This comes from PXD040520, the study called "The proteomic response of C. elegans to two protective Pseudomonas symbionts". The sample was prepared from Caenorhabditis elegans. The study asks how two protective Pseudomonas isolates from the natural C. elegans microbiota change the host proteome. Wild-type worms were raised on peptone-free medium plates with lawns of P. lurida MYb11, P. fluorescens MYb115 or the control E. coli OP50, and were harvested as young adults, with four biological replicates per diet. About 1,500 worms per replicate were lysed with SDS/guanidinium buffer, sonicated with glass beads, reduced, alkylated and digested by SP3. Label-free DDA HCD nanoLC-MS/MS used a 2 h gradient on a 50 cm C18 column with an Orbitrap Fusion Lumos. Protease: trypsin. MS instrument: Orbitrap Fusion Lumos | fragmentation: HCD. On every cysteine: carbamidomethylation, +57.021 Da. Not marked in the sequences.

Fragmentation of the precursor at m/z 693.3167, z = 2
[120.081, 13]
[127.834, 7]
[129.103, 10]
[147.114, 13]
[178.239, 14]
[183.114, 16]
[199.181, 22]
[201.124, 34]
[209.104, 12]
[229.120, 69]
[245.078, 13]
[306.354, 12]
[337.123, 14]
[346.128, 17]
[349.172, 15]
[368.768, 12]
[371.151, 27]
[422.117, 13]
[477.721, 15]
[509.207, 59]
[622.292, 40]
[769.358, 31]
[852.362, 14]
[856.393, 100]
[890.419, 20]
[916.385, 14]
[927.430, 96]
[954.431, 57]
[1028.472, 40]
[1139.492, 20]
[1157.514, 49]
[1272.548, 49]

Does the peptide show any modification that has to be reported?
Negative.

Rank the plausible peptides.
LDETASFLCSDK
Posterior probability: 99%

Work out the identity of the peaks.
120.081  imm(F)
129.103  y1-H2O
147.114  y1
201.124  a2
229.120  b2
245.078  internal DE
346.128  internal DET
349.172  y3
509.207  y4
622.292  y5
769.358  y6
856.393  y7
927.430  y8
1028.472  y9
1139.492  y10-H2O
1157.514  y10
1272.548  y11

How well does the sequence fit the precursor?
That is an error of +0.6 ppm, since the calculated m/z is 693.3163.

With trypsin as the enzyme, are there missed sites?
None were missed.

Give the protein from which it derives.
ATP-citrate synthase (acly-2, P90731), residues 222 to 233.